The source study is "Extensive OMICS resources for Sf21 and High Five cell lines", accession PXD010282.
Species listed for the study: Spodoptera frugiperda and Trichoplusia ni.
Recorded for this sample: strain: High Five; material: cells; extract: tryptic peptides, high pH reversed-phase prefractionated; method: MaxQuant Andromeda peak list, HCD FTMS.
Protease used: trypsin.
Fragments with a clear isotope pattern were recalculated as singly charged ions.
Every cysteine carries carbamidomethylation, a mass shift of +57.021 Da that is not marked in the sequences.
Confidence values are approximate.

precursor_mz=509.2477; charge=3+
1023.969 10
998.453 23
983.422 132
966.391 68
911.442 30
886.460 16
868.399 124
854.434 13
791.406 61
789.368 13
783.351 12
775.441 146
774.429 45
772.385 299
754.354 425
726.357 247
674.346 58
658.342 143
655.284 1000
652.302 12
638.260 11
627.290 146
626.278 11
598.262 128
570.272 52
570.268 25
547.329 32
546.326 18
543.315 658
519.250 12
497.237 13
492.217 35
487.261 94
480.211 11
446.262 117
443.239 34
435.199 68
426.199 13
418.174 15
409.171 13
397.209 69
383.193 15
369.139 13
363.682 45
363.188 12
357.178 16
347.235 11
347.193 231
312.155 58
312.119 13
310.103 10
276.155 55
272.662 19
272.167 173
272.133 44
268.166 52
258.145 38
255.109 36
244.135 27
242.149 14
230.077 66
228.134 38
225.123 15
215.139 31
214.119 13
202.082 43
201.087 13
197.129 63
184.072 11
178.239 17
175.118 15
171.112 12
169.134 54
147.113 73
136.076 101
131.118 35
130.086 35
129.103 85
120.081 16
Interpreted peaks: 129.103: y1-18, 130.086: y1-17, 136.076: imm Y, 147.113: y1, 169.134: PV-28 internal, 171.112: VA internal, 197.129: PV internal, 201.087: AE internal, 202.082: ND-28 internal, 214.119: VN internal, 230.077: ND internal, 255.109: b2-17, 258.145: y2-18, 268.166: PVA internal, 272.133: b2, 276.155: y2, 312.155: DPV internal, 347.193: y3, 383.193: DPVA internal, 397.209: PVAE internal, 418.174: b3-17, 426.199: VNDP internal, 435.199: b3, 446.262: y4, 492.217: b8^2, 543.315: y5, 570.268: a4, 598.262: b4, 627.290: a5, 638.260: b5-17, 655.284: b5, 658.342: y6, 726.357: a6, 754.354: b6, 772.385: y7, 854.434: y8-17, 868.399: b7, 911.442: y9-17, 966.391: b8-17, 983.422: b8
Leading candidate: DRYYGVNDPVAEK
Confidence: 99%
Modifications: none; Molecular formula: C67H100N18O23; Theoretical neutral mass: 1524.7209 Da; Mass error: +0.3 ppm; Explained intensity: 80%; Backbone bonds with an ion: 11 of 12; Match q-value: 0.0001; Residues the ladder does not order: D1-R2